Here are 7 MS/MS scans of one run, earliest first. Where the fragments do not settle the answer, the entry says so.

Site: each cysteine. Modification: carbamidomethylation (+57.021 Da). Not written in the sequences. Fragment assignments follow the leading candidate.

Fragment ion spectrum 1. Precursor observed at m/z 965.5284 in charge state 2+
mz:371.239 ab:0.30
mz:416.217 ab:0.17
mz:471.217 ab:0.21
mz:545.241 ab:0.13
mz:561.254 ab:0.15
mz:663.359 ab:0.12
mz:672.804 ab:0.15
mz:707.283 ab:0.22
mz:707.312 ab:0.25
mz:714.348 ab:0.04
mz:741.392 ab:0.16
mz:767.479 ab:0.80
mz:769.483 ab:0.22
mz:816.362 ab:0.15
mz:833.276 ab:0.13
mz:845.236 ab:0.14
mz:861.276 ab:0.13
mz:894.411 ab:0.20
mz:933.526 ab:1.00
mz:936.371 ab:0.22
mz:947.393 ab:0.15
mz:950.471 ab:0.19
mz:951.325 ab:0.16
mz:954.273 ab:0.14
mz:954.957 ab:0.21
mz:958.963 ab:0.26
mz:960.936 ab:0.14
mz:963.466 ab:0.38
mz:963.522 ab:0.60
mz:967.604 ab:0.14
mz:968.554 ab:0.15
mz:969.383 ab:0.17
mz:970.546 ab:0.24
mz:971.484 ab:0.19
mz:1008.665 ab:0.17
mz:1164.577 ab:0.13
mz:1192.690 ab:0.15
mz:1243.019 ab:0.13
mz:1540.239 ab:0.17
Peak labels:
* 371.239 = y3 +PVR
* 767.479 = y7
* 1008.665 = y9 +LK
* 707.312 = b6
* 971.484 = b9-CH4SO
* 933.526 = prec-CH4SO 2+
Candidate: M(+15.99)MLTVDQSLKPISVPVR (0.50); else MM(+15.99)LTVDQSLKPISVPVR (0.40)
Localization is not certain.

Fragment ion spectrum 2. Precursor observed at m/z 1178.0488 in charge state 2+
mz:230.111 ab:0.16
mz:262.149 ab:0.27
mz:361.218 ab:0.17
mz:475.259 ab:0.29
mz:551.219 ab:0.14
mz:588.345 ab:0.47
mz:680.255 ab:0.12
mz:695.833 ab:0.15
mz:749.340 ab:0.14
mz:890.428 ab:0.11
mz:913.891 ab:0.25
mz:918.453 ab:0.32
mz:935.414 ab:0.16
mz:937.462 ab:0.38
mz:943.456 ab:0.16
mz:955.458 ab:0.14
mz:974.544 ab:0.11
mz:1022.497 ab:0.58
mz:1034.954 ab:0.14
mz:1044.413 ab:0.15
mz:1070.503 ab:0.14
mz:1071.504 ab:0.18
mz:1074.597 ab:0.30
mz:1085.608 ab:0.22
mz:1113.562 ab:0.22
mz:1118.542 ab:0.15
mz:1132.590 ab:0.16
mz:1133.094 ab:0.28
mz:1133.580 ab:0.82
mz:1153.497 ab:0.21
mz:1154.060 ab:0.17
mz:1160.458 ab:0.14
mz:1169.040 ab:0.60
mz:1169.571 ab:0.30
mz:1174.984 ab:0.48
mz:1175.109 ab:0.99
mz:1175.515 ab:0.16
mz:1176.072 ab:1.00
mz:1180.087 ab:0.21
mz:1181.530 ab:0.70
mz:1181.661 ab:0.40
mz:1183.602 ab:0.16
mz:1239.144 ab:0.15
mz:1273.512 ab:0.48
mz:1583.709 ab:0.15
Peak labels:
* 262.149 = y2 +SR
* 361.218 = y3 +V
* 475.259 = y4 +N
* 588.345 = y5 +L
* 1085.608 = y9
* 680.255 = b6
* 1181.661 = y10-NH3
* 230.111 = a2
* 1169.040 = prec-H2O 2+
Candidate: EQDGYSNSEM(+15.99)LQQQILNVSR (0.90)

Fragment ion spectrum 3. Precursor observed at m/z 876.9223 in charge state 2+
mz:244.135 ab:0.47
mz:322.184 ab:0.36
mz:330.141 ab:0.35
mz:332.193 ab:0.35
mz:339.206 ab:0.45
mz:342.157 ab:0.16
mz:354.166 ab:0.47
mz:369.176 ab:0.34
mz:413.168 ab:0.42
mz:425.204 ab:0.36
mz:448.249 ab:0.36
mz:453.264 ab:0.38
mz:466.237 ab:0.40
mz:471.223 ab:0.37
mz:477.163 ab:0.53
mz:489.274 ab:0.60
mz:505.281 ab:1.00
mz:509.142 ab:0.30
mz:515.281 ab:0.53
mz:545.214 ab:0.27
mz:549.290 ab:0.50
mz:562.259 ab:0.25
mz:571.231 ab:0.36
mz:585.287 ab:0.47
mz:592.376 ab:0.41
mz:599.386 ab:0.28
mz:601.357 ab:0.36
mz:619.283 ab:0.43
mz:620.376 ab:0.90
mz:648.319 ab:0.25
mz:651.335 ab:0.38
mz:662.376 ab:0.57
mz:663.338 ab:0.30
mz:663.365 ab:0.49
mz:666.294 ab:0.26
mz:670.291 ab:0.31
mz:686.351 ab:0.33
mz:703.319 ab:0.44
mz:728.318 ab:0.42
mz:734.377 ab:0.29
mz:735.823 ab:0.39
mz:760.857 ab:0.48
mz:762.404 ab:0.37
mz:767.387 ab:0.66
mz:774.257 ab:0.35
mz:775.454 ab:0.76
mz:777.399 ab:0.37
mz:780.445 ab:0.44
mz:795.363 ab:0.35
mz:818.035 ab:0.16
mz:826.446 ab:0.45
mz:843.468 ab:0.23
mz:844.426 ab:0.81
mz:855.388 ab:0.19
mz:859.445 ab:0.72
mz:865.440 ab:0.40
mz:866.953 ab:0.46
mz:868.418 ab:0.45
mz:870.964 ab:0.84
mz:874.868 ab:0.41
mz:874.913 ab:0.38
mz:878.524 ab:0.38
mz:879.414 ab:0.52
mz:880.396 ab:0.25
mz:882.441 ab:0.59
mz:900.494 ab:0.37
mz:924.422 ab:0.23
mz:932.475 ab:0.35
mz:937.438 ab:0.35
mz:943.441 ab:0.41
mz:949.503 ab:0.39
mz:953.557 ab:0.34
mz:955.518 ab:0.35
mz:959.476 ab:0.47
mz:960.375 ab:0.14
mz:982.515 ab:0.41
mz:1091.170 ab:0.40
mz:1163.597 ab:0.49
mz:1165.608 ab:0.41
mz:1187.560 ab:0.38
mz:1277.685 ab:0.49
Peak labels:
* 549.290 = y5
* 662.376 = y6 +L
* 775.454 = y7 +L
* 1163.597 = y10 +CDL
* 477.163 = b4
* 413.168 = b4-CH4SO
* 960.375 = b8-H2O
* 868.418 = prec-NH3 2+
Candidate: M(+15.99)AEEICDLLLSDLSK (0.90)

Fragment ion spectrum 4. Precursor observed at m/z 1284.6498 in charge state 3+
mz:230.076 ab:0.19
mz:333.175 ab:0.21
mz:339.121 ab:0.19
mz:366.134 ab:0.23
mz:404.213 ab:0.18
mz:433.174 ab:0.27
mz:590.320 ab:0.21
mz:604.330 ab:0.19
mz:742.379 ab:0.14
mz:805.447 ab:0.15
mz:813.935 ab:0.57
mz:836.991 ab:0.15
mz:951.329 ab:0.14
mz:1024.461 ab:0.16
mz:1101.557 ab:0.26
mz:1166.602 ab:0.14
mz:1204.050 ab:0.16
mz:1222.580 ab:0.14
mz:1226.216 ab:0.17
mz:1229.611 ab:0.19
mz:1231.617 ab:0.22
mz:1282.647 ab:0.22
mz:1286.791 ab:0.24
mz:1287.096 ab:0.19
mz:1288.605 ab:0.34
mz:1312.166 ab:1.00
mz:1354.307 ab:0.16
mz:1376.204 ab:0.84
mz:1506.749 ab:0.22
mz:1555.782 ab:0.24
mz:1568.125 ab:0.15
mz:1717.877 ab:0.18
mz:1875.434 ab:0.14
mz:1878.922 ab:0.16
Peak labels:
* 333.175 = y3 +ADK
* 404.213 = y4 +A
* 604.330 = y6 +SI
* 813.935 = y17 2+
* 1312.166 = y26 2+
* 1376.204 = y27 2+ +Q
* 1555.782 = y30 2+ +VM(+15.99)I
* 742.379 = b7
* 1101.557 = b10 +VM(+15.99)I
* 1229.611 = b11 +Q
Candidate: ENISNAIVM(+15.99)IQPSLTSYSFNSGPQAALLDVASIAADK (0.60); else anything else (0.40)

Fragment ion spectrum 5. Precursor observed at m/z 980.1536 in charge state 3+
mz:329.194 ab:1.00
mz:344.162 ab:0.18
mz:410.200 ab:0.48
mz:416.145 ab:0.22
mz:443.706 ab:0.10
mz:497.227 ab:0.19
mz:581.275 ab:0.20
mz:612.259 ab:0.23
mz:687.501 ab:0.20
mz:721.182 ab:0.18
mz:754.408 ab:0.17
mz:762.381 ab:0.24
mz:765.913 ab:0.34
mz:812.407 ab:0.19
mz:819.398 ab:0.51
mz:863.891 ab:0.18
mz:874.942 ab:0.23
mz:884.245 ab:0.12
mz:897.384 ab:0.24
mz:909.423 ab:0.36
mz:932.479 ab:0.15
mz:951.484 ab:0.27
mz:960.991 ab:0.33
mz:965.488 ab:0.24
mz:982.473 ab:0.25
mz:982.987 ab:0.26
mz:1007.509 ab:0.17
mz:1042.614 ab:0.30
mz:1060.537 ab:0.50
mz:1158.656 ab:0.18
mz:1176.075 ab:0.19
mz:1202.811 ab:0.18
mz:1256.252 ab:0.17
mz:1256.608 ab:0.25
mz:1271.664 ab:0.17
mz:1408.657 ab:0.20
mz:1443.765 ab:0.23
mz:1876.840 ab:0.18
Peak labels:
* 762.381 = y6
* 819.398 = y7 +G
* 410.200 = y7 2+
* 932.479 = y8 +L
* 1408.657 = y12
* 765.913 = b16 2+
* 874.942 = b18 2+ +MS
* 1060.537 = b21 2+ +EEL
* 344.162 = b7-H2O 2+
Candidate: GDIHQGPAVLGLAMVAMSEELGVDMEIR (0.60); else anything else (0.40)

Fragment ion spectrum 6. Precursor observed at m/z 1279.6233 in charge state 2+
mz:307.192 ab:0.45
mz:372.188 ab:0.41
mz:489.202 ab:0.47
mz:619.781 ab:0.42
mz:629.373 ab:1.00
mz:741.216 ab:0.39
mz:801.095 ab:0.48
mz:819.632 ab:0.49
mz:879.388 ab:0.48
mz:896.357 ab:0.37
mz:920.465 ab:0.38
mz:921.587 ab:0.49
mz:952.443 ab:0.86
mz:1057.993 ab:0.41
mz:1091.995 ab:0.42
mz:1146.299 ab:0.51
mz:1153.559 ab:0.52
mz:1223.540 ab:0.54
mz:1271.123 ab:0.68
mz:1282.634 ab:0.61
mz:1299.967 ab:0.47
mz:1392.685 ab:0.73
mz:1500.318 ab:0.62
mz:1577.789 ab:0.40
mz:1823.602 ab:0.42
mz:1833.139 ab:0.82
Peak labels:
* 629.373 = y5
* 1392.685 = y12
* 952.443 = b8
* 1271.123 = prec-NH3 2+
Candidate: QVSDFDLFTLDDIDSAFQNVIR (0.60); else anything else (0.40)

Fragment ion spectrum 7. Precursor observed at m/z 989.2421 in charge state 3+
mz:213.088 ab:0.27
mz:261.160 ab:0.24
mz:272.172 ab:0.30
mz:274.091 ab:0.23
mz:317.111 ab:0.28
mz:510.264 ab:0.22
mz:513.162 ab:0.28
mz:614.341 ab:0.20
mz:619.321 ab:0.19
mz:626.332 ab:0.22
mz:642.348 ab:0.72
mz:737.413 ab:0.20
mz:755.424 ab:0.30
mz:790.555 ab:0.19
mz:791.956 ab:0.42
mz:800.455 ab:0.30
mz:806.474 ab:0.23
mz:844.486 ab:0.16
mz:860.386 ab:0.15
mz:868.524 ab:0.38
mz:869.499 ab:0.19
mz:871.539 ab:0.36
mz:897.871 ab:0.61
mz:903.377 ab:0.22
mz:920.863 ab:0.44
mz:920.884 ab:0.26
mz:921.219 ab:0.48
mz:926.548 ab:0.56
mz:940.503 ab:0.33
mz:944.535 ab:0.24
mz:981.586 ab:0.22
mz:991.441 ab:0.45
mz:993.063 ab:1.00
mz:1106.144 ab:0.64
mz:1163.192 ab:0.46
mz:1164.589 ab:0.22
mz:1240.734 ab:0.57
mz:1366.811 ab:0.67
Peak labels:
* 871.539 = y8
* 1366.811 = y13
* 993.063 = y18 2+
* 1106.144 = y20 2+ +LI
* 1240.734 = y23 2+ +GVL
* 926.548 = y26 3+ +SPL
* 642.348 = b7
* 755.424 = b8 +L
* 868.524 = b9 +L
* 981.586 = b10 +I
* 800.455 = b15 2+
* 737.413 = b8-H2O
* 791.956 = b15-NH3 2+
* 213.088 = internal PD
Candidate: TSSPLGVLLIVFESRPDALVQIASLAIR (0.45); else TSSPIGVLLIVFESRPDALVQIASLAIR (0.45)
I/L variants: identical fragment masses.

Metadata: Species of origin: Arabidopsis thaliana. Sample conditions: extract: IgG bead affinity purification, in-gel tryptic digest. Protein digestion was performed with trypsin. Recorded on maXis.